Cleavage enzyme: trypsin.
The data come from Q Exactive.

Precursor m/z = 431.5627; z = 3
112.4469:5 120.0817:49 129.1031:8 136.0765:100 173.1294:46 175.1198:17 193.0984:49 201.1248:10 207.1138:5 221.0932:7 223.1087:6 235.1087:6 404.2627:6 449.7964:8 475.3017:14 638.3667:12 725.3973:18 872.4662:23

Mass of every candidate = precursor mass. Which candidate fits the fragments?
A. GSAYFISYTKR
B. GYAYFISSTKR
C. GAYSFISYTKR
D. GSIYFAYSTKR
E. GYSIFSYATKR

(E)
Tally of matched b and y ions: 2 for A, 3 for B, 2 for C, 4 for D and 7 for E.

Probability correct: 99%
Ions assigned: 120.0817 (imm(F)) | 136.0765 (imm(Y)) | 173.1294 (internal SI-CO) | 175.1198 (y1) | 193.0984 (a2) | 201.1248 (internal SI) | 207.1138 (internal FS-CO) | 221.0932 (b2) | 235.1087 (internal FS) | 404.2627 (y3) | 475.3017 (y4) | 638.3667 (y5) | 725.3973 (y6) | 872.4662 (y7)